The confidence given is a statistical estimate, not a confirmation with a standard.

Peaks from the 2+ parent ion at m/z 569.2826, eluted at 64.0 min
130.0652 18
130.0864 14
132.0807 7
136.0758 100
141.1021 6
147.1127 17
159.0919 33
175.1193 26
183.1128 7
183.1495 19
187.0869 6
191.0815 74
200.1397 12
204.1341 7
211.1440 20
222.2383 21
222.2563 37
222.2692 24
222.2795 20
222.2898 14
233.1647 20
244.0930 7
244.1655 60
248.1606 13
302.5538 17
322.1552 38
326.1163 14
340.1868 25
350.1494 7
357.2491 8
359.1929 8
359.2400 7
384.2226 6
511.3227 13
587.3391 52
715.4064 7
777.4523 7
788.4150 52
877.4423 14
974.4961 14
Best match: YWSNPLETK
Probability: 99%
Modifications: none; Error: +0.4 ppm; Explained intensity: 43%; Bonds covered: 5 of 8; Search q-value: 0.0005; Precursor neutral mass: 1136.551 Da; Order taken from the database: S3-N4, P5-E7
Fragment matches: y1 = 147.1127, y2 = 248.1606, y5 = 587.3391, y7 = 788.4150, y8 = 974.4961, b2 = 350.1494, y1-17 = 130.0864, y3-18 = 359.1929, a2 = 322.1552, internal-PLE = 340.1868, imm. Y = 136.0758, imm. W = 159.0919

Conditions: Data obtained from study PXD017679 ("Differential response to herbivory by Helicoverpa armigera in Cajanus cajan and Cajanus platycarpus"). Taxonomy: Cajanus cajan. Sample details: material: leaf. The proteins were cleaved with trypsin. Instrument of acquisition: Q Exactive HF.